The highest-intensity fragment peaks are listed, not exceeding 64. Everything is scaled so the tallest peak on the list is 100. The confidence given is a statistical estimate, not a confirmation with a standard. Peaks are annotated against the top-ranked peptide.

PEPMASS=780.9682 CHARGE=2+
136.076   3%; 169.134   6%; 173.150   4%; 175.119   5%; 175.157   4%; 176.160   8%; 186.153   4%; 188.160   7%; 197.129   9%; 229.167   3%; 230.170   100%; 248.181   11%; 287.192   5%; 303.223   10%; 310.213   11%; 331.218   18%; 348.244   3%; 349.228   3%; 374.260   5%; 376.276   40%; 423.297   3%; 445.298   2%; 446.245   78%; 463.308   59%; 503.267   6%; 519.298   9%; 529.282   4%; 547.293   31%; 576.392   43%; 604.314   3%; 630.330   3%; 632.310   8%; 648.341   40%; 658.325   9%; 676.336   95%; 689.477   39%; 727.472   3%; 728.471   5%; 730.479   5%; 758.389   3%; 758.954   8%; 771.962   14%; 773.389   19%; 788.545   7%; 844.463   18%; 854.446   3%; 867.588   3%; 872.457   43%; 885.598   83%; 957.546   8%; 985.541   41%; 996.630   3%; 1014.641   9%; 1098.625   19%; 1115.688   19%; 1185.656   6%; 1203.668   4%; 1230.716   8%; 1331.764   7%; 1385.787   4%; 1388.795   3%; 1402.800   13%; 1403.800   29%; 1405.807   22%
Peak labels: y1 +K[+229.1629] 376.276 | y2 +S 463.308 | y3 +L 576.392 | y4 +L 689.477 | y5 +V 788.545 | y6 +P 885.598 | y7 +E 1014.641 | y8 +T 1115.688 | y9 +D 1230.716 | b1 +[+229.1629]-T 331.218 | b2 +D 446.245 | b3 +T 547.293 | b4 +E 676.336 | b5 +P 773.389 | b6 +V 872.457 | b7 +L 985.541 | b8 +L 1098.625 | b9 +S 1185.656 | y2-H2O 445.298 | y6-H2O 867.588 | y7-H2O 996.630 | b3-H2O 529.282 | b4-H2O 658.325 | b6-H2O 854.446 | a1 303.223 | a3 519.298 | a4 648.341 | a6 844.463 | a7 957.546 | prec-H2O++ 771.962 | internal-PV-CO 169.134 | internal-PV 197.129 | internal-PVL 310.213 | internal-PVLL 423.297 | intact tag 230.170
Top candidate: [+229.1629]-TDTEPVLLSK[+229.1629]
Probability correct: 99%
PTMs: a TMT 6/10/11-plex tag on the N-terminus and a TMT 6/10/11-plex tag on K10
Monoisotopic mass: 1559.9176 Da
Matched intensity: 83%
Backbone bonds with an ion: 9 of 9
Organism: Drosophila melanogaster
Precursor neutral mass: 1559.922 Da
Order taken from the database: none

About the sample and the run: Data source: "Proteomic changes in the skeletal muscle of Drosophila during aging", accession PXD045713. The sample was prepared from Drosophila melanogaster. The proteins had been digested by trypsin. These are HCD spectra acquired on Orbitrap Fusion.